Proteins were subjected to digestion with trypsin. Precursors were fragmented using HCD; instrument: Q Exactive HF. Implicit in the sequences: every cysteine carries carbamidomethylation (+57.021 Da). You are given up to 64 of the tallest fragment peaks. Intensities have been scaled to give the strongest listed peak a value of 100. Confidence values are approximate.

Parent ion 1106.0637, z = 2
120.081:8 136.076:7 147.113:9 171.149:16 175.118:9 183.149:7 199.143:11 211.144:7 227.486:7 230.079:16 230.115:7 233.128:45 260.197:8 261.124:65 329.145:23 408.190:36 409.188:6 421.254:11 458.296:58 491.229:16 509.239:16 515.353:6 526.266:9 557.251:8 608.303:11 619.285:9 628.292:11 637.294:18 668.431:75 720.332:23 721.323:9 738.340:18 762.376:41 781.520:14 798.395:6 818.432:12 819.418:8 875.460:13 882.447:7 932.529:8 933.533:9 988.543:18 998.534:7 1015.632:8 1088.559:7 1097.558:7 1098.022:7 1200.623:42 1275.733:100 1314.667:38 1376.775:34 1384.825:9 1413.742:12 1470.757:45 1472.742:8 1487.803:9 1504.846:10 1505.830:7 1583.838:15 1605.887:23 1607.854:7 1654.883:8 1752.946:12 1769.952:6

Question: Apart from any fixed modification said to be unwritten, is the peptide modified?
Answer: No, nothing to report.

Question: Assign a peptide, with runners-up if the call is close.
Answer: NDVLDALGVNPDLLPEDFVR 99%

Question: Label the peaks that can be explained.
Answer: 175.118 -> y1 | 421.254 -> y3 | 762.376 -> y6 | 875.460 -> y7 | 988.543 -> y8 | 1200.623 -> y10 | 1314.667 -> y11 | 1413.742 -> y12 | 1470.757 -> y13 | 1583.838 -> y14 | 1654.883 -> y15 | 230.079 -> b2 | 329.145 -> b3 | 557.251 -> b5 | 628.292 -> b6 | 798.395 -> b8 | 1097.558 -> p-17^2 | 120.081 -> immonium F
Likely also present: VVPYFTQTPYSFLPLPTIK, charge 2, m/z 1106.11; its peaks: 147.113 -> y1 | 199.143 -> b2 | 260.197 -> y2 | 458.296 -> y4 | 668.431 -> y6 | 781.520 -> y7 | 1275.733 -> y11 | 1376.775 -> y12 | 1504.846 -> y13 | 1605.887 -> y14 | 1752.946 -> y15